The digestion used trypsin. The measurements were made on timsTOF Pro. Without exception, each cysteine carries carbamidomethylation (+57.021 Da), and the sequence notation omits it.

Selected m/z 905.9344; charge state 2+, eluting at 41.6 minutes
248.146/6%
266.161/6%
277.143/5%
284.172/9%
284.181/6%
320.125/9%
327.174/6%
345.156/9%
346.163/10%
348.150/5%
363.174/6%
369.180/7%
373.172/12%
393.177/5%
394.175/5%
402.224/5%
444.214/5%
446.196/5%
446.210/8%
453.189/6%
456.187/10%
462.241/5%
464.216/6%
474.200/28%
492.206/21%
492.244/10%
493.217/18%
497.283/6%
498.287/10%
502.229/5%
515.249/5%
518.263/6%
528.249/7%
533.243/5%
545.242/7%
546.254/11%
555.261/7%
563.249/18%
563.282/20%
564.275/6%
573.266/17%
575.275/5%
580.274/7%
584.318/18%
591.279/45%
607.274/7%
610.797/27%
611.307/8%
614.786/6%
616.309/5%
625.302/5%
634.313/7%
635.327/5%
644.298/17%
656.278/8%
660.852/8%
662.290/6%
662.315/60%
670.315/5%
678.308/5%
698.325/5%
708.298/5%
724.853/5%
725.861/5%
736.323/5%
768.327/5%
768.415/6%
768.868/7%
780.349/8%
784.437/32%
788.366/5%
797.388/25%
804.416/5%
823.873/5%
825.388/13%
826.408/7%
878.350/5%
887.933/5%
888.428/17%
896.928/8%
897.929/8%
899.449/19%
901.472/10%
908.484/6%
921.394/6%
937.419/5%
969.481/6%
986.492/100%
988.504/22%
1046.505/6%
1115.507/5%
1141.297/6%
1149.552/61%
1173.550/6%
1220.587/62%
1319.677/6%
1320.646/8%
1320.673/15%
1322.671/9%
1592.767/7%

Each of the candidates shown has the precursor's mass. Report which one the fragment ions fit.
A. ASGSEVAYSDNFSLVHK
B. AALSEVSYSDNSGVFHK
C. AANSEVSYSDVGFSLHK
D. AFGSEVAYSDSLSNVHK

Best fit: D
Ion types: b and y; matched: 1 for A, 2 for B, 1 for C and 17 for D.

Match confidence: high
Peak annotations: y2-H2O 266.161 | y2 284.172 | b4-H2O 345.156 | int GSEV 373.172 | a5 464.216 | b5-H2O 474.200 | b5 492.206 | y4 497.283 | a6 563.282 | b6-H2O 573.266 | y10^2 575.275 | y5 584.318 | b6 591.279 | y11^2 610.797 | b7-H2O 644.298 | b7 662.315 | y13^2 724.853 | y7 784.437 | y15-NH3^2 788.366 | a8 797.388 | b16-H2O^2 823.873 | b8 825.388 | precursor-H2O^2 896.928 | y8 899.449 | y9-NH3 969.481 | y9 986.492 | y10 1149.552 | y11 1220.587 | y12 1319.677 | y15 1592.767